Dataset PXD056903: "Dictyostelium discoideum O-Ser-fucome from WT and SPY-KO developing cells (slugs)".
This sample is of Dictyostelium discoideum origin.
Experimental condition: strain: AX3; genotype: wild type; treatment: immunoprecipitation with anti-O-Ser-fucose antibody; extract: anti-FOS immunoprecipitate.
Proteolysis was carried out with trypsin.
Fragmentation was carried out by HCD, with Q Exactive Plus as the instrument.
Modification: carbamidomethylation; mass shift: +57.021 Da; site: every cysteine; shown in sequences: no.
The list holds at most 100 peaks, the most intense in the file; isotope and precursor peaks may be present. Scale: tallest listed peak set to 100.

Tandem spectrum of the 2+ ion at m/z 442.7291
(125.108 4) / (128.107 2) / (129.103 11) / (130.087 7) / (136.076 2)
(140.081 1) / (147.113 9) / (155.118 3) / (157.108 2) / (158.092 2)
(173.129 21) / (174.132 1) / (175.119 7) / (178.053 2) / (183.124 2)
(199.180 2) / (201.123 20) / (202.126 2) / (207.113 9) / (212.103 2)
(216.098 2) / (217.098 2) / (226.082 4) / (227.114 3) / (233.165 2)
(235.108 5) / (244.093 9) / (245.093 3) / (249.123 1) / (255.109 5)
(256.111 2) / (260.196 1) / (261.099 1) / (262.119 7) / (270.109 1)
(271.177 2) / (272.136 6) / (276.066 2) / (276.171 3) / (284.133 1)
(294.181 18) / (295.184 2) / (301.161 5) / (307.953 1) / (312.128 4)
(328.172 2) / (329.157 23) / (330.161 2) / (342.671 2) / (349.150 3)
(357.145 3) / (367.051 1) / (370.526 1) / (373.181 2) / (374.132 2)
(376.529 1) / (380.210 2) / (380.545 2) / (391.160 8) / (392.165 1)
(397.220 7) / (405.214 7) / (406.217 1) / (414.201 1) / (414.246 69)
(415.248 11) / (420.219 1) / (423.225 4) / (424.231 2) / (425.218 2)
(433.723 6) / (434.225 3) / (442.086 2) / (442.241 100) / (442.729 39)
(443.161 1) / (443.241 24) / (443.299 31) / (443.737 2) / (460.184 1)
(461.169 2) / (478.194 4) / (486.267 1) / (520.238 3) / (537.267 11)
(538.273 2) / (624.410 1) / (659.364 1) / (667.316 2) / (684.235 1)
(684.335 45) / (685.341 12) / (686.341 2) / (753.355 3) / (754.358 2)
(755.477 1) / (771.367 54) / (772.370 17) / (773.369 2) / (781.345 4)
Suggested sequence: LSFNEFK
How sure: secure
Modifications: none | Chemical formula: C42H61N9O12 | Theoretical neutral mass: 883.4440 Da | Error: -0.4 ppm | Bond coverage: 6 of 6 | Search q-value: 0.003 | Neutral mass: 883.444 Da | Order not fixed by the main ion series: none
Fragment ions:
ion	m/z
y1-H2O	129.103
y1-NH3	130.087
y1	147.113
a2	173.129
a2 13C	174.132
b2	201.123
b2 13C	202.126
int SF-CO	207.113
int NE-CO	216.098
int SF-H2O	217.098
int NE-H2O	226.082
int SF	235.108
int NE	244.093
int NE 13C	245.093
int FN	262.119
y2-H2O	276.171
y2	294.181
y2 13C	295.184
y5²⁺	342.671
int SFN	349.150
int FNE	391.160
int FNE 13C	392.165
y3-H2O	405.214
y3-H2O 13C	406.217
y3	423.225
y3 13C	424.231
p-H2O²⁺	433.723
p-H2O²⁺ 13C	434.225
p²⁺	442.729
int SFNE	478.194
y4-NH3	520.238
y4	537.267
y4 13C	538.273
y5	684.335
y5 13C	685.341
y5 13C2	686.341
y6-H2O	753.355
y6-H2O 13C	754.358
y6	771.367
y6 13C	772.370
y6 13C2	773.369